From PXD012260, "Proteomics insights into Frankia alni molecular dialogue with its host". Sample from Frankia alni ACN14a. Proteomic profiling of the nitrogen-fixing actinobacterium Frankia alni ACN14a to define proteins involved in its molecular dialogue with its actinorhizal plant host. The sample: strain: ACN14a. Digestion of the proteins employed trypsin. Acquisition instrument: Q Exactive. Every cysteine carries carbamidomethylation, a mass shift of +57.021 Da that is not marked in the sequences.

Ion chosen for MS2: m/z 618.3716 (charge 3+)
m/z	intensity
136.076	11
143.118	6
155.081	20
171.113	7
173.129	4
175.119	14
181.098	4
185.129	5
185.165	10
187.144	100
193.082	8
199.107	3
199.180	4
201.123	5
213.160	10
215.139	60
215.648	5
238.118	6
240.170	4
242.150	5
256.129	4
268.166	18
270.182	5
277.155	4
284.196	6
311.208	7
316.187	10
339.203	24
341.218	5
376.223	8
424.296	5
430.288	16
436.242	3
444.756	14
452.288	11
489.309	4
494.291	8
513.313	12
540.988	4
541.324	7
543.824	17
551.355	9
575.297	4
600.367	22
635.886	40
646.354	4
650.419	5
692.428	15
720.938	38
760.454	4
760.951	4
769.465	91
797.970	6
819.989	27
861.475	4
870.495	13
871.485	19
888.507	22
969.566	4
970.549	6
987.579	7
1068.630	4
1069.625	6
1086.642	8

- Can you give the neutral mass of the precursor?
  With 1.00728 as the proton mass, (m/z − 1.00728) × 3 = 1852.093 Da.

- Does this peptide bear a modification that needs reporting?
  None.

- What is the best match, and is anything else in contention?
    TLTPGLAIVVPFVDRVR: 99%

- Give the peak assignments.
  143.118 [GL-CO internal]; 155.081 [PG internal]; 171.113 [GL internal]; 175.119 [y(1)]; 181.098 [TP-H2O internal]; 185.129 [LA internal]; 185.165 [IV-CO internal]; 187.144 [a(2)]; 199.107 [TP internal]; 213.160 [IV internal]; 215.139 [b(2)]; 215.648 [y(3)^2]; 238.118 [TPG-H2O internal]; 242.150 [GLA internal]; 256.129 [TPG internal]; 268.166 [PGL internal]; 284.196 [AIV internal]; 316.187 [b(3)]; 339.203 [PGLA internal]; 430.288 [y(3)]; 436.242 [y(7)-NH3^2]; 444.756 [y(7)^2]; 452.288 [PGLAI internal]; 494.291 [y(8)^2]; 513.313 [y(14)^3]; 543.824 [y(9)^2]; 551.355 [PGLAIV internal]; 600.367 [y(10)^2]; 635.886 [y(11)^2]; 692.428 [y(12)^2]; 720.938 [y(13)^2]; 760.454 [y(14)-H2O^2]; 760.951 [y(14)-NH3^2]; 769.465 [y(14)^2]; 819.989 [y(15)^2]; 870.495 [y(7)-H2O]; 871.485 [y(7)-NH3]; 888.507 [y(7)]; 969.566 [y(8)-H2O]; 970.549 [y(8)-NH3]; 987.579 [y(8)]; 1068.630 [y(9)-H2O]; 1069.625 [y(9)-NH3]; 1086.642 [y(9)]